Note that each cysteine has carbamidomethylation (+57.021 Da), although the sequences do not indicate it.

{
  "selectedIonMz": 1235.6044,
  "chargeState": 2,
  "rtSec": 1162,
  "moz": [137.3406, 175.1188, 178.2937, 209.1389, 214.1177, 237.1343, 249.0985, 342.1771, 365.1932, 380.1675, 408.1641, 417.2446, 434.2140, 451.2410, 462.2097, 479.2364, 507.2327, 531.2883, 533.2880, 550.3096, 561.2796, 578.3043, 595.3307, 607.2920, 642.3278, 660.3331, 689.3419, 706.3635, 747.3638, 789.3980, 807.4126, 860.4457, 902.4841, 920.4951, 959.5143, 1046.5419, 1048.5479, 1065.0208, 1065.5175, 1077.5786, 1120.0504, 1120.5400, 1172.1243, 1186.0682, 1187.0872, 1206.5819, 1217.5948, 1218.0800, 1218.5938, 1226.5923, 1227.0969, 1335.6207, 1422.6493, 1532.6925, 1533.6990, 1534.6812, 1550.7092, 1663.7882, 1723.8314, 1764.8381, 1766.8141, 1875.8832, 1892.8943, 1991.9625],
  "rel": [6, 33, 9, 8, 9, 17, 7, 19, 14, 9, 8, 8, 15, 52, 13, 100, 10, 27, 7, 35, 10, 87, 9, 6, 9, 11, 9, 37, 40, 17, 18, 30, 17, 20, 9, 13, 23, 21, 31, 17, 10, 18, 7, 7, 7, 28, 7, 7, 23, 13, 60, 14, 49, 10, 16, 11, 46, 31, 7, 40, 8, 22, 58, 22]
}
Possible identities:
* VNQHVQTLQSECSVLSENLER	99%
Molecular formula: C101H168N32O38S
Calculated mass: 2469.1918 Da
Precursor mass error: +1.0 ppm
Bonds covered: 19 of 20
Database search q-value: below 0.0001
Protein match: Testis-specific serine kinase substrate (Tsks, O54887)
Location: 155-175
Species: Mus musculus
Observed mass: 2469.194 Da
Order not shown by the fragments: L19-E20
Identified fragments:
y1: 175.1188
int HV-28: 209.1389
b2: 214.1177
int HV: 237.1343
b3: 342.1771
int QHV: 365.1932
int NQH: 380.1675
y3: 417.2446
a4: 451.2410
b4-17: 462.2097
b4: 479.2364
y4: 531.2883
a5: 550.3096
b5-17: 561.2796
b5: 578.3043
y5-18: 642.3278
y5: 660.3331
b6-17: 689.3419
b6: 706.3635
y6: 747.3638
b7-18: 789.3980
b7: 807.4126
y7: 860.4457
b8-18: 902.4841
b8: 920.4951
y8: 959.5143
y9: 1046.5419
b9: 1048.5479
y18^2+: 1065.0208
y18^2+ isotope: 1065.5175
y19-18^2+: 1120.0504
y19-17^2+: 1120.5400
y20^2+: 1186.0682
y10: 1206.5819
parent-18^2+: 1226.5923
parent-17^2+: 1227.0969
y11: 1335.6207
y12: 1422.6493
y13-18: 1532.6925
y13-17: 1533.6990
y13: 1550.7092
y14: 1663.7882
b15: 1723.8314
y15: 1764.8381
y16-17: 1875.8832
y16: 1892.8943
y17: 1991.9625

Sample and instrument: Sample species: Mus musculus. Experimental condition: material: chromatoid body from testis; genotype: control (Smg6 floxed, Ngn3-Cre negative); extract: DDX4 immunoprecipitation (chromatoid body isolation). For digestion, trypsin was used. Instrument used: LTQ Orbitrap Elite. Fragmentation used: HCD.